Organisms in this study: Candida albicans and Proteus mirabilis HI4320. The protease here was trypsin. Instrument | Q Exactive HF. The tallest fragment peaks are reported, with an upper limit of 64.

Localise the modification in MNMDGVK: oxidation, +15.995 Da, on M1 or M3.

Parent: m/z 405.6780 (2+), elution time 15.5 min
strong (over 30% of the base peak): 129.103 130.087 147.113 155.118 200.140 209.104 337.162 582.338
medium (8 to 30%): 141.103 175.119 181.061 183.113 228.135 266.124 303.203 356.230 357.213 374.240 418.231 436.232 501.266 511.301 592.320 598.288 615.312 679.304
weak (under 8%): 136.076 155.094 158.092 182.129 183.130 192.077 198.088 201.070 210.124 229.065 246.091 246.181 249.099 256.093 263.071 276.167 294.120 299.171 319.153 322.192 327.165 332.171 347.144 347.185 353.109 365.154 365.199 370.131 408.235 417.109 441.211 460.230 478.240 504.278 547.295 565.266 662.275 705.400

So it is M3: MNM(ox)DGVK. Take b2 at 246.091, y5 at 565.266 and y6 at 679.304: this evidence fits M3 and not M1.

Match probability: 0.99
Matched peaks: 129.103 (y1-H2O); 130.087 (y1-NH3); 147.113 (y1); 229.065 (b2-NH3); 246.091 (b2); 246.181 (y2); 303.203 (y3); 418.231 (y4); 501.266 (y5-CH4SO); 565.266 (y5); 615.312 (y6-CH4SO); 679.304 (y6)